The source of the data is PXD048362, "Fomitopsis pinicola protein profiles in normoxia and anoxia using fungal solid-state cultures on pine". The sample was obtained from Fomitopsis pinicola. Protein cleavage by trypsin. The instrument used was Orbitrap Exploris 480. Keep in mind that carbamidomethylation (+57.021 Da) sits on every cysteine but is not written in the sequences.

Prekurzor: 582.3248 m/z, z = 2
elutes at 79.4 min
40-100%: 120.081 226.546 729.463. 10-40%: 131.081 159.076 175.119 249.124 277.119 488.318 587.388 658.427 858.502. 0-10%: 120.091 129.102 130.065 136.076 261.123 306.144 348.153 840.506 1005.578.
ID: SAFEAAVSLLR (99%)
Calculated mass: 1162.6346 Da; Mass error: +0.4 ppm; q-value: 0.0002; Order taken from the database: S1-A2, S8-L10
Annotation: y1 +R = 175.12, y4 +SLL = 488.32, y5 +V = 587.39, y6 +A = 658.43, y7 +A = 729.46, y8 +E = 858.50, y9 +F = 1005.58, b2 +SA = 159.08, b3 +F = 306.14, y8-H2O = 840.51, a2 = 131.08, int(FE-CO) = 249.12, int(FE) = 277.12, int(AFE) = 348.15, imm(F) = 120.08